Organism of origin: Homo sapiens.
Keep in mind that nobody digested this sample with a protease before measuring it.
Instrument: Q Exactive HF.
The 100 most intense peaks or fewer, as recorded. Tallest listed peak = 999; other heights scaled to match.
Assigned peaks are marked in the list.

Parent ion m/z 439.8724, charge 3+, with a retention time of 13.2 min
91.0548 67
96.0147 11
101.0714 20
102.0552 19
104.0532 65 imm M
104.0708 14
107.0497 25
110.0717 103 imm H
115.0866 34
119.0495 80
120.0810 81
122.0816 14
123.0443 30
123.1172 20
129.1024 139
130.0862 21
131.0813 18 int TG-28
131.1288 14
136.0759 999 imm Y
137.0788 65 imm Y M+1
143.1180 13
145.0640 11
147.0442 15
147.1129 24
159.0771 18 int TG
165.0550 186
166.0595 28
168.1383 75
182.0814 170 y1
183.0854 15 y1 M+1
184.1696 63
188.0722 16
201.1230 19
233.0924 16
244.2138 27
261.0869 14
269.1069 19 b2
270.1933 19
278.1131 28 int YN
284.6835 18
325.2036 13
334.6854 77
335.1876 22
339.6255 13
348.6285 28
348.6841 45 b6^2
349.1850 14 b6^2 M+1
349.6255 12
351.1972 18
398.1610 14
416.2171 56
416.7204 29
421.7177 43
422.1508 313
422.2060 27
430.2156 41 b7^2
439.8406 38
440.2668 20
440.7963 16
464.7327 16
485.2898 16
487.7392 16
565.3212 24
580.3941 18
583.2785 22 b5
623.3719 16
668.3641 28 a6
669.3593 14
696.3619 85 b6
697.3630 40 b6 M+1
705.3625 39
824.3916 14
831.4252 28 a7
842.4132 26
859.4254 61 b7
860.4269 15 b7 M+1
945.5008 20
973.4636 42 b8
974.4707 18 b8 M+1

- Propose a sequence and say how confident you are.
  MHRTGLYNYY (prob. 0.99)

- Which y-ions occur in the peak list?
  y1.